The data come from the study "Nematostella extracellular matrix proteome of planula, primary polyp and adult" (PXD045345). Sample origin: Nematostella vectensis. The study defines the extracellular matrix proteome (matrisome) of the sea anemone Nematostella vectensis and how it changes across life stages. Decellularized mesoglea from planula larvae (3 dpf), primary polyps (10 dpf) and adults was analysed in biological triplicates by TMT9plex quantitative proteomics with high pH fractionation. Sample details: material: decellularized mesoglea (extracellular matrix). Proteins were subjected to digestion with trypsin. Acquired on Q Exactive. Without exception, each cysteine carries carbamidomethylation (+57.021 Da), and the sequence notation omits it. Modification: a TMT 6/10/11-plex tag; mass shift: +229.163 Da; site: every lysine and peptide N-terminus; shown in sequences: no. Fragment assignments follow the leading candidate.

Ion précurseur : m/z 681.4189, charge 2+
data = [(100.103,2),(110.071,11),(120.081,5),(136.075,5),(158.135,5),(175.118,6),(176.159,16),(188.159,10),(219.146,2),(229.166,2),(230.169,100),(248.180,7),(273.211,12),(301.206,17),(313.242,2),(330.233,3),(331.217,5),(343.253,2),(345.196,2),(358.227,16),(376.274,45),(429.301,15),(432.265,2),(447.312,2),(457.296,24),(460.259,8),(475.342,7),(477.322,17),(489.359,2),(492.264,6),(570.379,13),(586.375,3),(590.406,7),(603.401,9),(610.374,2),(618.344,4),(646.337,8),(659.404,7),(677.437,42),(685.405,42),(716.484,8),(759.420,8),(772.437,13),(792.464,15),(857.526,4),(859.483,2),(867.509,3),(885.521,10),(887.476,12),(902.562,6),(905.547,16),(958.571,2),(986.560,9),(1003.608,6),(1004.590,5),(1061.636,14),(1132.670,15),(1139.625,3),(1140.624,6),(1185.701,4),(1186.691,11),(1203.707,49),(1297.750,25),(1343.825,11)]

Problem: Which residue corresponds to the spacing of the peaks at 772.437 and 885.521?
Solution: Observed difference: 113.084. Matching residue: leucine or isoleucine (L/I). Residue mass: 113.084.

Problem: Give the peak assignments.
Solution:
intact tag: 230.17
y1: 376.27
y4: 677.44
b5: 685.41
b3: 457.30
b1: 301.21
y2: 477.32
y6: 905.55
b2: 358.23
a3: 429.30
y5: 792.46
y8: 1061.64
b6: 772.44
b4: 570.38
a1: 273.21
b7: 885.52
b8: 986.56
y3: 590.41
a7: 857.53
a2: 330.23
b7-H2O: 867.51
a8: 958.57

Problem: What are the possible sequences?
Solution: AGVLDSLTK 90%

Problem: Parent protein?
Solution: c-Myc-binding protein (NEMVEDRAFT_v1g236875, A7S2N6), residues 22 to 30.